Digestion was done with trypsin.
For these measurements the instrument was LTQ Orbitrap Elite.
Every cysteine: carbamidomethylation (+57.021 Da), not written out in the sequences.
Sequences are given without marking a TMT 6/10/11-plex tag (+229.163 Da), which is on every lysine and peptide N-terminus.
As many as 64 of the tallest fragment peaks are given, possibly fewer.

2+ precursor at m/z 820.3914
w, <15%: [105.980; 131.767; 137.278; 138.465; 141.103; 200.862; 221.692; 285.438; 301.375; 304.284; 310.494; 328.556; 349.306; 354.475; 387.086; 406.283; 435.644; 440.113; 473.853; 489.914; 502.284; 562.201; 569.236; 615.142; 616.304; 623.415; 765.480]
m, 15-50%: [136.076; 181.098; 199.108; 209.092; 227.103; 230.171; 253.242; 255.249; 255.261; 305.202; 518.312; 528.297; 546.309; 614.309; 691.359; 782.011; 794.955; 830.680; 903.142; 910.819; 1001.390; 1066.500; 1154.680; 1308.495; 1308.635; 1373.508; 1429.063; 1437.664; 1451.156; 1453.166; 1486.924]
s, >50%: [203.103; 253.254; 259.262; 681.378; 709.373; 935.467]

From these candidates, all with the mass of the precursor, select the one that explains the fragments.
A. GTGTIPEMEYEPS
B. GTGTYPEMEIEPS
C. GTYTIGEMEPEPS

B
Per candidate, the matched b and y ions number 4 for A, 6 for B and 3 for C.

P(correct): 99%
Matched peaks: imm. Y at 136.08 | y(2) at 203.10 | intact tag at 230.17 | a(4) at 518.31 | b(4)-H2O at 528.30 | b(4) at 546.31 | a(5) at 681.38 | b(5)-H2O at 691.36 | b(5) at 709.37 | b(7) at 935.47 | b(8) at 1066.50 | b(10) at 1308.64